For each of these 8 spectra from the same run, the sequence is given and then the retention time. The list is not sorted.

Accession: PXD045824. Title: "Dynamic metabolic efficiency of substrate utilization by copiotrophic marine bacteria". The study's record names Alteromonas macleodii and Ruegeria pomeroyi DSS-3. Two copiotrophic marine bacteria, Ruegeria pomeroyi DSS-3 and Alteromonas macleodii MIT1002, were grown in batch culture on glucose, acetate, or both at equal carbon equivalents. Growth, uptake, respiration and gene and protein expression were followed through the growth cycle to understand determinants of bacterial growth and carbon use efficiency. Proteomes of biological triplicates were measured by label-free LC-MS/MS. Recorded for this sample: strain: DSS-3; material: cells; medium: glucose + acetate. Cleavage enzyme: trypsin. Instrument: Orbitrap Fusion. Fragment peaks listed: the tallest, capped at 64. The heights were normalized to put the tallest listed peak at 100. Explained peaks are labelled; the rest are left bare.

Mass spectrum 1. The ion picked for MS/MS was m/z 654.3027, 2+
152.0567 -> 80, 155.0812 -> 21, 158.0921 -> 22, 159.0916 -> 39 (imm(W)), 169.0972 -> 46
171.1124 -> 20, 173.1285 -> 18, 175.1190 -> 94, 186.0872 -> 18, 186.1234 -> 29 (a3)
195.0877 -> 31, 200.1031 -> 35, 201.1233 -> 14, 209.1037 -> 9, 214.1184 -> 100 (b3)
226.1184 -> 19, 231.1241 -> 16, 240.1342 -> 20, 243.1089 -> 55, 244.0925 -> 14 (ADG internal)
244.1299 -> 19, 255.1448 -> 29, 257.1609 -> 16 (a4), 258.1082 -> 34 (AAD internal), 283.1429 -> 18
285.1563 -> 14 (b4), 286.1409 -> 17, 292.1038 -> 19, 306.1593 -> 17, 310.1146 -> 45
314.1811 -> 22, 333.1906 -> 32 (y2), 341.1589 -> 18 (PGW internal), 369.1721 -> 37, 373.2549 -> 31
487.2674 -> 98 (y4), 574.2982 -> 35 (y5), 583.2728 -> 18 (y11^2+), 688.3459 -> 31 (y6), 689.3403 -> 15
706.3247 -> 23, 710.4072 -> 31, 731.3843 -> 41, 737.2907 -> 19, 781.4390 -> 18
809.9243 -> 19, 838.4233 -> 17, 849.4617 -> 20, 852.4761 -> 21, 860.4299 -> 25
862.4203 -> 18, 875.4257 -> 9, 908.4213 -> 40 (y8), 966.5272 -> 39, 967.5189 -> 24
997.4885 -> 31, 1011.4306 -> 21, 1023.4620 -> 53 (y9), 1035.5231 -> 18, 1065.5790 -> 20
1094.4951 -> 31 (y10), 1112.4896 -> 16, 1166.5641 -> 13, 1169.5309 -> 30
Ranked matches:
1) AAAADGYNSPGWK	0.99
Elution time: 54.6 minutes

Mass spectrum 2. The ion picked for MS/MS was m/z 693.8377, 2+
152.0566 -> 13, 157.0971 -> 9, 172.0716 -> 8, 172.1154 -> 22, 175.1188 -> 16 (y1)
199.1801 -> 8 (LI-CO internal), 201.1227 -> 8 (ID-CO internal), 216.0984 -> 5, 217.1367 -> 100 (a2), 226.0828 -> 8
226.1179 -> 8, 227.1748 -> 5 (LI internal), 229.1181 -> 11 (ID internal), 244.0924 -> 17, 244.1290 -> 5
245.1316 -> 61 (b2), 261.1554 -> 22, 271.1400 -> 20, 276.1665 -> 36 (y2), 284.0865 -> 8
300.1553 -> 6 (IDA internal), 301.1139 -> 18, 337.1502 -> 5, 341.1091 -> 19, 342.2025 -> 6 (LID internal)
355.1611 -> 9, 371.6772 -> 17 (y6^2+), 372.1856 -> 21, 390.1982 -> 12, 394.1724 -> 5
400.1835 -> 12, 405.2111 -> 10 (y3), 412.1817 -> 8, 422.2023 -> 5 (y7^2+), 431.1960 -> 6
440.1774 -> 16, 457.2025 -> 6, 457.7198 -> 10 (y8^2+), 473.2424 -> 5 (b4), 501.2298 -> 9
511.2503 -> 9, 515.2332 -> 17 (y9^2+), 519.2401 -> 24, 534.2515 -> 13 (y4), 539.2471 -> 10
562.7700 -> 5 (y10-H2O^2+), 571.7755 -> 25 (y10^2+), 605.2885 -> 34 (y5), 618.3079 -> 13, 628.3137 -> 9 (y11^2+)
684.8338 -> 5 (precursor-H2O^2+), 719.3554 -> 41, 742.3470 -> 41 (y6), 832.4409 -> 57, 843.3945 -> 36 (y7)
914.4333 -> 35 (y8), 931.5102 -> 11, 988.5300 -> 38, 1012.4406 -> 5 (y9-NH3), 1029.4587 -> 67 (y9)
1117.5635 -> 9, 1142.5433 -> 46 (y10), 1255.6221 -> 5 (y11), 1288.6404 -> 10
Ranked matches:
1) MLIDATHAEETR	0.99
Probable co-eluting peptide: VGNEGVITVEENK, 2+, precursor 694.36. Ions: b2 157.0971, y2 261.1554, b3 271.1400, y3 390.1982, b4 400.1835, b5 457.2025, y4 519.2401, y5 618.3079, y6 719.3554, y7 832.4409, y8 931.5102, y9 988.5300, y12 1288.6404
Elution time: 56.9 minutes

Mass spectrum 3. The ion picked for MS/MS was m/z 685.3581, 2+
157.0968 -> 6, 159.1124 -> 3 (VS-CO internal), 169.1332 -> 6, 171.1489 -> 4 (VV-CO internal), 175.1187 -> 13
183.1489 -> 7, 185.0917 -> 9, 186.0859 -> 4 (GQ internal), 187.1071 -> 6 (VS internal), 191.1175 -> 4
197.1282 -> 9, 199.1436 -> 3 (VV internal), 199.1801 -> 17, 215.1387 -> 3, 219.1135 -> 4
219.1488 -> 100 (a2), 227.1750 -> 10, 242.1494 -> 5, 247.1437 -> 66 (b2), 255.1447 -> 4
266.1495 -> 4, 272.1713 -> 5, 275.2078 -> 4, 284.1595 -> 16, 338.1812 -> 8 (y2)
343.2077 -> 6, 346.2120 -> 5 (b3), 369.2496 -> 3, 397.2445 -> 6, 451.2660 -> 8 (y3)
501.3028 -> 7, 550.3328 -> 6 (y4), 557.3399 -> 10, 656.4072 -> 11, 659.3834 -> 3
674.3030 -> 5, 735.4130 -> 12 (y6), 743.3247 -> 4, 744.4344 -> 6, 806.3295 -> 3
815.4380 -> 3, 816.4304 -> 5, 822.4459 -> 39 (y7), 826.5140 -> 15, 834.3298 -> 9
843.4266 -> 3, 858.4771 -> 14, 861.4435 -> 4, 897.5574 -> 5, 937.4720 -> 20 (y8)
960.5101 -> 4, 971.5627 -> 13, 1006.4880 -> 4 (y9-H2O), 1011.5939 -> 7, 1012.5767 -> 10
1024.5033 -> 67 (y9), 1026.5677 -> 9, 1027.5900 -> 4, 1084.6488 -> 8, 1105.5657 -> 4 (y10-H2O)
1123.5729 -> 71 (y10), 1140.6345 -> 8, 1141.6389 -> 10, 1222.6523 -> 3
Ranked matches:
1) FVVSDSGQVLRY	0.99
Probable co-eluting peptide: SPVLLNGTQALVR, 2+, precursor 684.41. Ions: y1 175.1187, b2 185.0917, b3 284.1595, b4 397.2445, y7 744.4344, y8 858.4771, y9 971.5627, y10 1084.6488
Elution time: 86.5 minutes

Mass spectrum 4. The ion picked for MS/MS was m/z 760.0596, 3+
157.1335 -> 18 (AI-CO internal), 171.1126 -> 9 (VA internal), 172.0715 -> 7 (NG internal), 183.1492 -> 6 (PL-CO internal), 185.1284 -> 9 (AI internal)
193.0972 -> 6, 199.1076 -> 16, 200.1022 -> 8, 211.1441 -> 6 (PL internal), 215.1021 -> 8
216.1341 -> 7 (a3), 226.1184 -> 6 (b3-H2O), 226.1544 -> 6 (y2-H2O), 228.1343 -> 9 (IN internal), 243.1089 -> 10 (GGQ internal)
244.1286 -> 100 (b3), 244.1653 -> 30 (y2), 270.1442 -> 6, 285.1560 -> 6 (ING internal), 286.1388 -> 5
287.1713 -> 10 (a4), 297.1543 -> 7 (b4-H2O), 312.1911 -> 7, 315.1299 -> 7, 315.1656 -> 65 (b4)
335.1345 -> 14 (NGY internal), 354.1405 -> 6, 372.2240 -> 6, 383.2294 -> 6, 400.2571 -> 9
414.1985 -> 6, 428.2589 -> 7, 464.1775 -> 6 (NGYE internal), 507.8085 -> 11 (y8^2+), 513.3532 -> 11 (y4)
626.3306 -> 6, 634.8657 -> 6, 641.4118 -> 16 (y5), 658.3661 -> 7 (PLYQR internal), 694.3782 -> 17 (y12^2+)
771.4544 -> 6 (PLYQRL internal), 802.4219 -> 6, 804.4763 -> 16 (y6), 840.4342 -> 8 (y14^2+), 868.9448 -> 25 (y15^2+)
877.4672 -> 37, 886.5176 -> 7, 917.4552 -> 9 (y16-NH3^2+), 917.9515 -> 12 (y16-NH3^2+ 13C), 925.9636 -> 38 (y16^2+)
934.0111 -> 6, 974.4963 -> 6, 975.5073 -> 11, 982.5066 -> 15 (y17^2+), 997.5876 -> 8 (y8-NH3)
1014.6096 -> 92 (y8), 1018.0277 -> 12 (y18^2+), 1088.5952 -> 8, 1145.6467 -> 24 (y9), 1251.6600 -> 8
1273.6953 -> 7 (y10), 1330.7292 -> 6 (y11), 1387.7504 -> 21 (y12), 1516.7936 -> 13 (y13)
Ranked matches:
1) SGVAINGYEGGQMPLYQRLPK	0.99
Elution time: 91.6 minutes

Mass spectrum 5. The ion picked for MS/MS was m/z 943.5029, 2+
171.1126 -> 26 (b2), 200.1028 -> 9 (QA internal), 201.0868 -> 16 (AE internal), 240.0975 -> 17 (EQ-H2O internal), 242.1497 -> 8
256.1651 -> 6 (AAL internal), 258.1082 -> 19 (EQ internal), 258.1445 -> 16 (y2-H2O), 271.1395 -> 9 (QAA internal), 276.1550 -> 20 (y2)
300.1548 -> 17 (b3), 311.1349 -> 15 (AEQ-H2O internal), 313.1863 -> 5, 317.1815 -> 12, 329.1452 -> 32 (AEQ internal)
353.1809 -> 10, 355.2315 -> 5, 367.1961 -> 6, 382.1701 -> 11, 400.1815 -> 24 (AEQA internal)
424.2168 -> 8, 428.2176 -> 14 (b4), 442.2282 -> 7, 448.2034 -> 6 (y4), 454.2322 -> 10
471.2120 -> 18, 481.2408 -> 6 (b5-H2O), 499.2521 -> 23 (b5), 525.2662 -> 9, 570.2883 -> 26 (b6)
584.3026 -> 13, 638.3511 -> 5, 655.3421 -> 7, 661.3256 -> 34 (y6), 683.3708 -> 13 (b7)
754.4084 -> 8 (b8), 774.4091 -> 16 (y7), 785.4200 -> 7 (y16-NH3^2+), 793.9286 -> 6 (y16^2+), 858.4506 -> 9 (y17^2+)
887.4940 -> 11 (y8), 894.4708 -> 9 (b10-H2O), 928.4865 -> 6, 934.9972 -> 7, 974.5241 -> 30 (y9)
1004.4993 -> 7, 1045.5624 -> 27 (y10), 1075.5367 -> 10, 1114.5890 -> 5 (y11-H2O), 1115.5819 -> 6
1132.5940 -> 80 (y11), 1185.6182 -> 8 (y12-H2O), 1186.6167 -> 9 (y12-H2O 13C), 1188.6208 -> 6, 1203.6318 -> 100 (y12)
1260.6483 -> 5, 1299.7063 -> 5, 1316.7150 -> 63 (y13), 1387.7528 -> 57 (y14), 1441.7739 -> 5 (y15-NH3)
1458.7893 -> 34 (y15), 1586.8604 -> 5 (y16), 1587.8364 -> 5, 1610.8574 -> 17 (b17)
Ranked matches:
1) VAEQAALASASLIGRGDEK	0.99
Elution time: 76.3 minutes

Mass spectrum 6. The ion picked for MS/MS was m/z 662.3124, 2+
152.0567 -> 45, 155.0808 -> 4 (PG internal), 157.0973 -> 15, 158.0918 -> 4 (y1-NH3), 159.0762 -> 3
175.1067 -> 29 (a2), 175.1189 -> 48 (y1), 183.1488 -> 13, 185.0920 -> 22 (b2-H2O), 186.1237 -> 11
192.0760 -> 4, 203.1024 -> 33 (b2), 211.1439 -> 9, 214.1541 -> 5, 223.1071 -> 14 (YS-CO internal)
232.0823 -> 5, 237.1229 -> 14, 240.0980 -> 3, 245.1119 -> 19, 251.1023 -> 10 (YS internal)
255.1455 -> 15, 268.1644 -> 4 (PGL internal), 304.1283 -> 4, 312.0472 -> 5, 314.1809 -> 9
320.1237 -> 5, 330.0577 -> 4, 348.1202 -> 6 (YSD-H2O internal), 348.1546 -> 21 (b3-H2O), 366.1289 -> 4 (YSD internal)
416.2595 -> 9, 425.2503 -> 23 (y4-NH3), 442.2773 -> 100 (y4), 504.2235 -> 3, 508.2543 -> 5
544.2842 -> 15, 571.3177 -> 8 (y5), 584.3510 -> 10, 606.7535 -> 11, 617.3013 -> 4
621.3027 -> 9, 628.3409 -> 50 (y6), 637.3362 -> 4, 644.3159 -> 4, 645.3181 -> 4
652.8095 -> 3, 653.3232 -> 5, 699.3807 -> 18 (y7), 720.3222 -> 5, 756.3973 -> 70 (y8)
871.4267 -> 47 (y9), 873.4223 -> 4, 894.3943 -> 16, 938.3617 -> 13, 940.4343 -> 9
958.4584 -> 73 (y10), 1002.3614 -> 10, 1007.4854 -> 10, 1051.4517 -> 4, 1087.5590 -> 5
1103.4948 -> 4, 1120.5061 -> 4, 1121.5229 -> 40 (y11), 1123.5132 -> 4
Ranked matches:
1) TTYSDGAGEPGLR	0.99
Elution time: 49.6 minutes

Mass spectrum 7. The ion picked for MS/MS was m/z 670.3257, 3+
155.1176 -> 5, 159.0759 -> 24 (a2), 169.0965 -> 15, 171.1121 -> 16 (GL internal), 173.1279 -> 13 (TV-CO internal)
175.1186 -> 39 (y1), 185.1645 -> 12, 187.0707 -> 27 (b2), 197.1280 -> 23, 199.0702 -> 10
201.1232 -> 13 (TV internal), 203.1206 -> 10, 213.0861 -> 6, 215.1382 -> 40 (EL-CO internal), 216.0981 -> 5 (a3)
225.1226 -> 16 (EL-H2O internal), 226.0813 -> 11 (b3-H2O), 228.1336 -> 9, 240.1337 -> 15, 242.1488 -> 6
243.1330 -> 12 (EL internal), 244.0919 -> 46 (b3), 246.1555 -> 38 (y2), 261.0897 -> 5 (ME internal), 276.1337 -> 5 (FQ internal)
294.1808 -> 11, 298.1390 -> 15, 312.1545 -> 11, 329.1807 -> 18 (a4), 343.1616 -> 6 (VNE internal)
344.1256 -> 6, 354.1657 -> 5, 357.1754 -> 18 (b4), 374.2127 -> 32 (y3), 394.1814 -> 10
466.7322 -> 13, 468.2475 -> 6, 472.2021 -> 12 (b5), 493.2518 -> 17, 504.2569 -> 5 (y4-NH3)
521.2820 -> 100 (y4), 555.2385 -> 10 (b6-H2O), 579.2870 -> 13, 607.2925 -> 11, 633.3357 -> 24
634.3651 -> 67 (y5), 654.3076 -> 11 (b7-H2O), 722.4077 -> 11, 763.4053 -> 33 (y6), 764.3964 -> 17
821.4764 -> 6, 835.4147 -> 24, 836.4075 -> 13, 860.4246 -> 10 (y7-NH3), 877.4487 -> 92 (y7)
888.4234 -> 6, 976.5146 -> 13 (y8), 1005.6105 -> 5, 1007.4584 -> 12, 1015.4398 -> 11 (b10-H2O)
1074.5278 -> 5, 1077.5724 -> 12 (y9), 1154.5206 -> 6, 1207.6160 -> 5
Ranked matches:
1) GEGLDTVMETVNELFQAR	0.99
Elution time: 145.2 minutes

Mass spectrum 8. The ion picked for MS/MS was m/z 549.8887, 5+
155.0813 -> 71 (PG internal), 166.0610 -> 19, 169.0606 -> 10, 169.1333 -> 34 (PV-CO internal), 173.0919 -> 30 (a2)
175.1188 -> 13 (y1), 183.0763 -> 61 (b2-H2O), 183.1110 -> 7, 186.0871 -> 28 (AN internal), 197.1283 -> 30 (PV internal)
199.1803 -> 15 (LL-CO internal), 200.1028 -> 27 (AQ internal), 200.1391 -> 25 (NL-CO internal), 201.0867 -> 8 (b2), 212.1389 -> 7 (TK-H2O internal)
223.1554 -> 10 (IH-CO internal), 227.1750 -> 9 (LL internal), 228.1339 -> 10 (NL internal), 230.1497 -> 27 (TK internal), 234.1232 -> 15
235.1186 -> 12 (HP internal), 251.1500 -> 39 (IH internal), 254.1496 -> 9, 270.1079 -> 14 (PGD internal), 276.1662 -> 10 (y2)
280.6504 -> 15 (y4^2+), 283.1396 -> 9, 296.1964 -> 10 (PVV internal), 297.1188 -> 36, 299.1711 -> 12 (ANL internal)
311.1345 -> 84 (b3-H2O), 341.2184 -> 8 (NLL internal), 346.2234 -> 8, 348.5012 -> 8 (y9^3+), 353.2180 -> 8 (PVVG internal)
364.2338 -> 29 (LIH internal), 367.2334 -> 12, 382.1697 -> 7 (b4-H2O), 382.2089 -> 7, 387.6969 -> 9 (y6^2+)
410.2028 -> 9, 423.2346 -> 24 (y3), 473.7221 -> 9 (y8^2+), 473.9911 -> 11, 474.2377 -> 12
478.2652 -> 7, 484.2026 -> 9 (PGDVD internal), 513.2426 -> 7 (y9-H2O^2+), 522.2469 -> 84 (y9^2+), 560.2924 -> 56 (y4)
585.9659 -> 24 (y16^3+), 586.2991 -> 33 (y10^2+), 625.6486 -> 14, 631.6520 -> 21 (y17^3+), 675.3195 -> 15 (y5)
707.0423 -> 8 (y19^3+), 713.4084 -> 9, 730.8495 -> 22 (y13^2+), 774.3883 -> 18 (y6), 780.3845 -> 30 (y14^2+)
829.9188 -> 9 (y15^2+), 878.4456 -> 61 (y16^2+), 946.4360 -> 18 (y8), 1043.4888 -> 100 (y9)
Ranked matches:
1) EAQANLLIHPVVGMTKPGDVDHFTR	0.99
Elution time: 89.2 minutes